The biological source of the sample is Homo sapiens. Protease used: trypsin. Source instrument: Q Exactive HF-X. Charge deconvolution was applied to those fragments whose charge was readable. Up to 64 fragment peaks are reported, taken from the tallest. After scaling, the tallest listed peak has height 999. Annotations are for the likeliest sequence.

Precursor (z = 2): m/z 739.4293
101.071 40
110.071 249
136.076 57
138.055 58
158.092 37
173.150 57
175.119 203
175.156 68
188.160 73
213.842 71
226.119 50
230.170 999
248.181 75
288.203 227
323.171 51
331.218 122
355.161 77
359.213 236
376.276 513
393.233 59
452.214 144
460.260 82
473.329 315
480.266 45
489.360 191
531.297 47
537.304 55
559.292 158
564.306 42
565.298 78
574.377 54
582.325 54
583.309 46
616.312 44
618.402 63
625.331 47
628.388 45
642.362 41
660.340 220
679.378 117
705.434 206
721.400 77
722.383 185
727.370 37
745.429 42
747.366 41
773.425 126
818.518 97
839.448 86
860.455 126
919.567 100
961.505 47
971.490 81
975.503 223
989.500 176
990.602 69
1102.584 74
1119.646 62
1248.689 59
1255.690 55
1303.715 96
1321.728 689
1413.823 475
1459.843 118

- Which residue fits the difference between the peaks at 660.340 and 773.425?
  It works out to 113.085, which fits leucine or isoleucine (L/I) (residue mass 113.084).

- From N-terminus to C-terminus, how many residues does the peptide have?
  9 residues in total.

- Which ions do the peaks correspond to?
  376.276 is y1 +K[TMT6plex], 489.360 is y2 +L, 618.402 is y3 +E, 705.434 is y4 +S, 818.518 is y5 +L, 919.567 is y6 +T, 990.602 is y7 +A, 1119.646 is y8 +E, 359.213 is b1 +[TMT6plex]-E, 559.292 is b3 +EA, 660.340 is b4 +T, 773.425 is b5 +L, 860.455 is b6 +S, 989.500 is b7 +E, 1102.584 is b8 +L, 971.490 is b7-H2O, 331.218 is a1, 460.260 is a2, 531.297 is a3, 745.429 is a5, 961.505 is a7, 230.170 is whole tag

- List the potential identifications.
  [TMT6plex]-EEATLSELK[TMT6plex], secure

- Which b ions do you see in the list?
  b1, b3, b4, b5, b6, b7 and b8.

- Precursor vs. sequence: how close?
  The computed m/z is 739.4293; the error is therefore 0.0 ppm.